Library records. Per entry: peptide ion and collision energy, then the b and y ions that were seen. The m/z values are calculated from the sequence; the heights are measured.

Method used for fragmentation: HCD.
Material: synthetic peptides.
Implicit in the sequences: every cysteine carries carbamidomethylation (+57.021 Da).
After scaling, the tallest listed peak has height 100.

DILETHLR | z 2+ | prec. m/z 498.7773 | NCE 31
175.119 | 17 "y1"; 229.118 | 64 "b2"; 263.658 | 6 "y4++"
288.203 | 9 "y2"; 328.180 | 5 "y5++"; 342.202 | 9 "b3"
355.179 | 1 "b6++"; 384.722 | 44 "y6++"; 425.262 | 15 "y3"
441.264 | 2 "y7++"; 471.245 | 2 "b4"; 526.310 | 55 "y4"
572.293 | 1 "b5"; 655.352 | 77 "y5"; 709.352 | 1 "b6"
768.436 | 100 "y6"; 822.436 | 1 "b7"; 881.520 | 1 "y7"

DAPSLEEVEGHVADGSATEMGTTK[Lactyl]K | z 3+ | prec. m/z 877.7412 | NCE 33
147.113 | 35 "y1"; 187.071 | 27 "b2"; 284.124 | 18 "b3"
347.229 | 52 "y2"; 371.156 | 12 "b4"; 448.277 | 31 "y3"
549.324 | 14 "y4"; 606.346 | 64 "y5"; 737.386 | 55 "y6"
831.394 | 16 "y16++"; 866.429 | 37 "y7"; 895.915 | 15 "y17++"
967.477 | 50 "y8"; 1009.970 | 33 "y19++"; 1038.514 | 37 "y9"
1074.492 | 31 "y20++"; 1125.546 | 26 "y10"; 1131.034 | 30 "y21++"
1174.550 | 41 "y22++"; 1182.567 | 53 "y11"; 1297.594 | 49 "y12"
1368.631 | 100 "y13"; 1467.700 | 35 "y14"

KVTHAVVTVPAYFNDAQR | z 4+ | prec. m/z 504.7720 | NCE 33
175.119 | 40 "y1"; 228.171 | 3 "b2"; 302.146 | 22 "y5++"
303.178 | 12 "y2"; 318.695 | 7 "b6++"; 368.229 | 10 "b7++"
374.215 | 56 "y3"; 375.680 | 5 "y6++"; 418.753 | 30 "b8++"
466.277 | 3 "b4"; 468.287 | 40 "b9++"; 489.242 | 39 "y4"
516.814 | 13 "b10++"; 537.314 | 6 "b5"; 541.257 | 3 "y9++"
552.332 | 12 "b11++"; 603.284 | 100 "y5"; 636.383 | 10 "b6"
735.451 | 14 "b7"; 750.353 | 74 "y6"; 836.499 | 22 "b8"
913.416 | 25 "y7"; 935.567 | 50 "b9"; 984.453 | 7 "y8"
1081.506 | 3 "y9"; 1103.657 | 15 "b11"

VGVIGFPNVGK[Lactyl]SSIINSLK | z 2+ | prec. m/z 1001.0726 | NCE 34
147.113 | 17 "y1"; 157.097 | 7 "b2"; 256.166 | 28 "b3"
260.197 | 9 "y2"; 347.229 | 7 "y3"; 369.250 | 3 "b4"
426.271 | 5 "b5"; 461.272 | 14 "y4"; 573.340 | 4 "b6"
574.356 | 15 "y5"; 687.440 | 5 "y6"; 714.906 | 22 "y13++"
774.472 | 11 "y7"; 788.441 | 5 "y14++"; 861.504 | 26 "y8"
1061.620 | 8 "y9"; 1118.642 | 45 "y10"; 1217.710 | 14 "y11"
1314.705 | 2 "b13"; 1331.753 | 10 "y12"; 1428.806 | 100 "y13"
1575.874 | 6 "y14"; 1632.896 | 16 "y15"; 1745.980 | 2 "y16"

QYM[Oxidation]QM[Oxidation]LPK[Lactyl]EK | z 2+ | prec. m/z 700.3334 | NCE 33
147.113 | 41 "y1"; 276.155 | 22 "y2"; 292.129 | 6 "b2"
439.165 | 12 "b3"; 476.271 | 12 "y3"; 554.772 | 4 "y8++"
573.324 | 100 "y4"; 686.408 | 23 "y5"; 833.444 | 13 "y6"
961.502 | 9 "y7"; 1108.538 | 7 "y8"; 1124.511 | 2 "b8"
1253.554 | 5 "b9"

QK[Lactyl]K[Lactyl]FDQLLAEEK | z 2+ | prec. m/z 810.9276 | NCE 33
147.113 | 50 "y1"; 276.155 | 48 "y2"; 329.182 | 60 "b2"
405.198 | 28 "y3"; 476.235 | 100 "y4"; 529.298 | 20 "b3"
589.319 | 49 "y5"; 646.840 | 5 "y10++"; 702.403 | 33 "y6"
746.898 | 5 "y11++"; 830.462 | 26 "y7"; 945.489 | 61 "y8"
1092.557 | 93 "y9"; 1292.673 | 66 "y10"

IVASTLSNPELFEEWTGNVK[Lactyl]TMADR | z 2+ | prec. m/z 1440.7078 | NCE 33
175.119 | 100 "y1"; 213.160 | 58 "b2"; 284.197 | 40 "b3"
290.146 | 16 "y2"; 361.183 | 54 "y3"; 371.229 | 16 "b4"
472.277 | 25 "b5"; 492.223 | 42 "y4"; 593.271 | 71 "y5"
793.387 | 80 "y6"; 892.456 | 20 "y7"; 1006.499 | 23 "y8"
1063.520 | 97 "y9"; 1164.568 | 93 "y10"; 1350.647 | 55 "y11"
1479.690 | 26 "y12"; 1608.732 | 51 "y13"; 1755.801 | 35 "y14"
1868.885 | 23 "y15"

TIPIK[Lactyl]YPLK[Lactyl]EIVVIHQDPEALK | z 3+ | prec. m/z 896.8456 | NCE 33
147.113 | 41 "y1"; 215.139 | 82 "b2"; 260.197 | 32 "y2"
331.234 | 30 "y3"; 469.241 | 13 "y8++"; 525.783 | 11 "y9++"
557.329 | 100 "y5"; 575.317 | 14 "y10++"; 681.393 | 11 "y12++"
800.415 | 19 "y7"; 937.474 | 73 "y8"; 951.041 | 61 "y16++"
1032.572 | 42 "y17++"; 1050.558 | 72 "y9"; 1132.630 | 12 "y18++"
1149.626 | 42 "y10"; 1248.695 | 39 "y11"; 1361.779 | 17 "y12"
1490.821 | 24 "y13"

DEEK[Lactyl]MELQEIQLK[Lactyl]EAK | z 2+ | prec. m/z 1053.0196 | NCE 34
147.113 | 27 "y1"; 218.150 | 40 "y2"; 245.077 | 63 "b2"
347.193 | 44 "y3"; 374.119 | 45 "b3"; 547.309 | 100 "y4"
574.235 | 98 "b4"; 660.393 | 79 "y5"; 705.276 | 18 "b5"
788.451 | 73 "y6"; 834.319 | 26 "b6"; 901.535 | 68 "y7"
947.403 | 21 "b7"; 1030.578 | 83 "y8"; 1158.636 | 88 "y9"
1271.721 | 80 "y10"; 1400.763 | 88 "y11"; 1531.804 | 82 "y12"

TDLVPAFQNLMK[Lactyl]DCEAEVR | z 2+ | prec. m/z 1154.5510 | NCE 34
175.119 | 43 "y1"; 217.082 | 100 "b2"; 274.187 | 41 "y2"
330.166 | 93 "b3"; 403.230 | 8 "y3"; 429.234 | 4 "b4"
474.267 | 21 "y4"; 603.310 | 5 "y5"

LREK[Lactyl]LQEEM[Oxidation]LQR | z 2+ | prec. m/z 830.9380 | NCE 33
175.119 | 100 "y1"; 270.192 | 17 "b2"; 303.178 | 15 "y2"
399.235 | 29 "b3"; 416.262 | 14 "y3"; 563.297 | 12 "y4"
692.340 | 25 "y5"; 712.435 | 21 "b5"; 821.382 | 14 "y6"
840.494 | 25 "b6"; 949.441 | 11 "y7"; 969.536 | 46 "b7"
1062.525 | 24 "y8"; 1098.579 | 52 "b8"; 1358.698 | 12 "b10"
1391.683 | 20 "y10"; 1486.757 | 19 "b11"